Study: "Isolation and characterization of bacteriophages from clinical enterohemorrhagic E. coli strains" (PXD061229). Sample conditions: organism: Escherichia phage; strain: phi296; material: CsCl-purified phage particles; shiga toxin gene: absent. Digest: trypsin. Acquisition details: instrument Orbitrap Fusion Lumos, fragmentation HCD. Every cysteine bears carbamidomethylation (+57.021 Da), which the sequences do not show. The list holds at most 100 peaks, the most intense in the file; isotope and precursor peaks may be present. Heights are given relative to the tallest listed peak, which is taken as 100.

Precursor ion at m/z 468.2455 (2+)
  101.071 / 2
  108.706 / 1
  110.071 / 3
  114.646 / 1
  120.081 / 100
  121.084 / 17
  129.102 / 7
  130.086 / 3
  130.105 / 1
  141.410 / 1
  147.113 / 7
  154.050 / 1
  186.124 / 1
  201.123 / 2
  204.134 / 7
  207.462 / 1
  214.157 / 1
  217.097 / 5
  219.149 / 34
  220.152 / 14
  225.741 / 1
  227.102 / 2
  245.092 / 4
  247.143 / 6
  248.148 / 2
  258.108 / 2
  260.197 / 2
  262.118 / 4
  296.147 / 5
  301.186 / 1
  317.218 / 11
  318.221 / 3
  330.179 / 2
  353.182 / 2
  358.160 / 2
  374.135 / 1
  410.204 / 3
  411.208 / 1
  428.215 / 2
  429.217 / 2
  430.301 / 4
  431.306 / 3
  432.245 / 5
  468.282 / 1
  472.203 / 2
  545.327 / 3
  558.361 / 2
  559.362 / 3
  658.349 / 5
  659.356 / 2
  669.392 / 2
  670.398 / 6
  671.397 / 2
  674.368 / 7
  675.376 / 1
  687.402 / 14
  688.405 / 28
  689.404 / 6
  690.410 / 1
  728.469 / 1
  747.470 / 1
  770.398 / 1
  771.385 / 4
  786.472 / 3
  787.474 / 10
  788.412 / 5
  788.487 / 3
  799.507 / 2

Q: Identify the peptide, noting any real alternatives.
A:
1) FNELDLGK, very strong

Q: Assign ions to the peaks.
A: immonium F = 120.081, immonium F 13C = 121.084, y1-H2O = 129.102, y1-NH3 = 130.086, y1-H2O 13C = 130.105, y1 = 147.113, y2-H2O = 186.124, y2 = 204.134, b2-NH3 = 245.092, b2 = 262.118, y3 = 317.218, y3 13C = 318.221, int ELD = 358.160, b3-NH3 = 374.135, y4 = 432.245, int NELD = 472.203, y5 = 545.327, y6 = 674.368, y6 13C = 675.376, y7-H2O = 770.398, y7-NH3 = 771.385, y7 = 788.412